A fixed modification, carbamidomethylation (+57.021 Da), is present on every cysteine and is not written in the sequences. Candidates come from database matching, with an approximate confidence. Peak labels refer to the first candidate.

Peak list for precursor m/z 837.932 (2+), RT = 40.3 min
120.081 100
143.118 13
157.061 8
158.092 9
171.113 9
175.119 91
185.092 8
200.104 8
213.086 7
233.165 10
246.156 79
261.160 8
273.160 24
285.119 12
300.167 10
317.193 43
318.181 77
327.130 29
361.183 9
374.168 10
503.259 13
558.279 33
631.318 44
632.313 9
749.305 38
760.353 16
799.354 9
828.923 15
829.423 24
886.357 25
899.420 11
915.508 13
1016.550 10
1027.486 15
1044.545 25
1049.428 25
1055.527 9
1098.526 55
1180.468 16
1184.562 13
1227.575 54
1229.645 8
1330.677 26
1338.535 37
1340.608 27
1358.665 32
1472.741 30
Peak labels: y1+ at 175.119, y2+ at 246.156, y3+ at 317.193, y5+ at 503.259, y7+ at 631.318, y8+ at 760.353, y11++ at 558.279, b2+ at 171.113, b3+ at 318.181, b8+ at 915.508, b9+ at 1044.545, b13+ at 1358.665, y1-NH3+ at 158.092, y9-NH3+ at 899.420, y10-NH3+ at 1027.486, y11-NH3+ at 1098.526, y12-NH3+ at 1227.575, b3-H2O+ at 300.167, a2+ at 143.118, a9+ at 1016.550, a13+ at 1330.677, precursor-H2O++ at 828.923, precursor-NH3++ at 829.423, int. AQ at 200.104, int. LF-CO at 233.165, int. LF at 261.160, imm(F) at 120.081
Plausible peptides:
* GLFLEAQREGAGEAAR, 0.99
Modifications: none
Calculated monoisotopic mass: 1673.8485 Da
Intensity explained: 71%
Bonds covered: 9 of 15
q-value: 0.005
Source protein: HemY protein (SAMN04488557_3499, A0A1I7NTW8)
Order not shown by the fragments: G1-L2, L4-E5, A6-R8, G10-A11, G12-E13

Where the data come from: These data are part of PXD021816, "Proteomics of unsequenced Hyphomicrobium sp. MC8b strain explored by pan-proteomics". This sample is of Hyphomicrobium sp. MC8b origin. Sample conditions: strain: MC8b; material: cells; medium: mineral minimal medium; time: exponential phase; genome: PRJEB40967. Digest: trypsin. The experiment used Q Exactive HF as its mass spectrometer.